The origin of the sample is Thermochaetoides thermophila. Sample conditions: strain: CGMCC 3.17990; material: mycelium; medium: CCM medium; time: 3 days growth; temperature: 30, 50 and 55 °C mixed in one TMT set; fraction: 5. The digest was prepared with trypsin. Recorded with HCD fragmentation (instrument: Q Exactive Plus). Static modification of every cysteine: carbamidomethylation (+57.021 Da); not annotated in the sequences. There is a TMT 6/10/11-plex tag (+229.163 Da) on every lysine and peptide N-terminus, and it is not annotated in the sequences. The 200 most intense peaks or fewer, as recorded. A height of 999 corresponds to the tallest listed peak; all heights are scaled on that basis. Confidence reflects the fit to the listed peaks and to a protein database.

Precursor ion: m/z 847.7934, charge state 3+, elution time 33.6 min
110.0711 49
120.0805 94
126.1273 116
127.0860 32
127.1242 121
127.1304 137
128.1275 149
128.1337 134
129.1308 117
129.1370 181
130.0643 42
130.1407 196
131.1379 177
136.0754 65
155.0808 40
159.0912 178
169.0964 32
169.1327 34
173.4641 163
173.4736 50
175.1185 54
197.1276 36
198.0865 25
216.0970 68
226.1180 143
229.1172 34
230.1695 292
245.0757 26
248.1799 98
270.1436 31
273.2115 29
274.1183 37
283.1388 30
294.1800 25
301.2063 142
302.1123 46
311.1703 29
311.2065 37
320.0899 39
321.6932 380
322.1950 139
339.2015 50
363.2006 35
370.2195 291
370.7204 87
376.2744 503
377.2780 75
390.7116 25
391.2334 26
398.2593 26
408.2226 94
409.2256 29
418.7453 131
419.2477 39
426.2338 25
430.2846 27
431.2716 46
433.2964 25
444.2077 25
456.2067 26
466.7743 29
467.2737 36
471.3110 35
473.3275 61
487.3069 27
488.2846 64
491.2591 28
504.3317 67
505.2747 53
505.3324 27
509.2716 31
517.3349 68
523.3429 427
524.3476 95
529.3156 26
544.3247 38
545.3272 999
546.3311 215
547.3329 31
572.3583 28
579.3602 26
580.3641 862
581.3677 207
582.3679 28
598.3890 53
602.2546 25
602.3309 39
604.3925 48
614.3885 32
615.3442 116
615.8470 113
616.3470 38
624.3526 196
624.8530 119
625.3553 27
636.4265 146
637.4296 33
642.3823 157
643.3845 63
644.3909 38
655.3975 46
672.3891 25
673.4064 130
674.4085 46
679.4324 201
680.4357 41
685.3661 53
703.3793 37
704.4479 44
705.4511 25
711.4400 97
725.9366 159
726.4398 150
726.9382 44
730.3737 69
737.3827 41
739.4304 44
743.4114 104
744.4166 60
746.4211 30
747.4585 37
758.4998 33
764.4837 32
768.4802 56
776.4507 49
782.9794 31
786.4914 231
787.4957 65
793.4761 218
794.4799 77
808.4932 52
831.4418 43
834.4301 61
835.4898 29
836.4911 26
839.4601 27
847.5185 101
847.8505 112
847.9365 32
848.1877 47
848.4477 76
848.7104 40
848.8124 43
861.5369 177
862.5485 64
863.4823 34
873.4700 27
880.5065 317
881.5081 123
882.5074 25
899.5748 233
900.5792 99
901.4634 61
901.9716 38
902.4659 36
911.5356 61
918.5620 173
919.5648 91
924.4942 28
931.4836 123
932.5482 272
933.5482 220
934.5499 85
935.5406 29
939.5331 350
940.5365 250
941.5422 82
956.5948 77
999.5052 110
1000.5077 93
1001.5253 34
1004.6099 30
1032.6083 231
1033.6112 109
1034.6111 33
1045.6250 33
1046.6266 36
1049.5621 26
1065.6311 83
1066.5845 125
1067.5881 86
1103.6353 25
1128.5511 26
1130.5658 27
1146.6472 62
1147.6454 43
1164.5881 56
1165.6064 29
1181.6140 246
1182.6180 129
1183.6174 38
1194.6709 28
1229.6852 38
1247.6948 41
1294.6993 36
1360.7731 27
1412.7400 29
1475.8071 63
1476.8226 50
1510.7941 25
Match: APFPPPPVNTIDWSNVGFK
ID confidence: 0.90
Protein match: Branched-chain amino acid aminotransferase-like protein (CTHT_0055720, G0SC31); Precursor neutral mass: 2540.358 Da
Fragment assignments: b3 = 545.33, y3 = 580.36, y1 = 376.27, y2 = 523.34, y6 = 880.51, intact tag = 230.17, y8 = 1181.61, b8 = 1032.61, y5 = 793.48, b3 iso1 = 546.33, y3 iso1 = 581.37, y4 = 679.43, reporter ion = 130.14, reporter ion = 129.14, imm(W) = 159.09, reporter ion = 131.14, b4 = 642.38, reporter ion = 128.13, b1 = 301.21, reporter ion = 127.13, reporter ion = 128.13, y8 iso1 = 1182.62, y7 = 1066.58, y6 iso1 = 881.51, reporter ion = 127.12, reporter ion = 129.13, reporter ion = 126.13, b8 iso1 = 1033.61, a5 = 711.44, y2 iso1 = 524.35, imm(F) = 120.08, int. PPVN = 408.22, y7 iso1 = 1067.59, y5 iso1 = 794.48, y1 iso1 = 377.28, a3 = 517.33, int. NT = 216.10, int. PPPPV = 488.28, b4 iso1 = 643.38, b12 = 1475.81, b9 = 1146.65, y8-17 = 1164.59, int. PPPVN = 505.27, b12 iso1 = 1476.82, y5-17 = 776.45, int. DW = 302.11, b5 = 739.43, b9 iso1 = 1147.65, b10 = 1247.69, y4 iso1 = 680.44, int. PPPPVN = 602.33, y8 iso2 = 1183.62, b10-18 = 1229.69, b4 iso2 = 644.39, int. WS = 274.12, int. PV = 197.13, y9 = 1294.70, int. PV-28 = 169.13, int. ID = 229.12, y6-17 = 863.48, b8 iso2 = 1034.61, a4 = 614.39, int. PPVNT = 509.27, b3 iso2 = 547.33, a8 = 1004.61, a1 = 273.21, int. PPVN iso1 = 409.23, int. PVN = 311.17, y3 iso2 = 582.37, b11 = 1360.77, y2-18 = 505.33, y7-17 = 1049.56, b2 = 398.26, int. PPPV = 391.23, int. PPV = 294.18, int. NTID = 444.21, int. NT-18 = 198.09, y6 iso2 = 882.51